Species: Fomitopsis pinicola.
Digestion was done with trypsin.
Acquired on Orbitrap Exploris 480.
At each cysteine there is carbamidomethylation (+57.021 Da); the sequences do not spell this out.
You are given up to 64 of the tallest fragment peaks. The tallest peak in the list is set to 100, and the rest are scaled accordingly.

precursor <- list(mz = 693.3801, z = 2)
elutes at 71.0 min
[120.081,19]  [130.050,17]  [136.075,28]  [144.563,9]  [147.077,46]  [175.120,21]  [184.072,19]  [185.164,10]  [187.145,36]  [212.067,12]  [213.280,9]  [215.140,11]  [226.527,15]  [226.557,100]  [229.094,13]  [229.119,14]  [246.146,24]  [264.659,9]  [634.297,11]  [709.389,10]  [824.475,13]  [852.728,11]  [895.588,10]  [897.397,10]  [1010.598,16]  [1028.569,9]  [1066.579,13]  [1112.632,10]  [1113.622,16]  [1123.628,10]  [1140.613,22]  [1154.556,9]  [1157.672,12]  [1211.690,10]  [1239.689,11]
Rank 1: NNFDLRPGLIVQ (probable, 90%)
Chemical formula: C62H100N18O18
Explained intensity: 35%
Bonds covered: 4 of 11
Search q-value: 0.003
Protein: S-adenosylmethionine synthase (FOMPIDRAFT_1025924, S8DPI6)
Neutral mass: 1384.746 Da
Cleavage: one end was not made by the enzyme
Annotated peaks:
120.081 F immonium
130.050 y1-NH3+
147.077 y1+
212.067 b2-NH3+
229.094 b2+
229.119 y2-NH3+
246.146 y2+
1010.598 y9+
1140.613 b10+
1157.672 y10+
1211.690 a11+
1239.689 b11+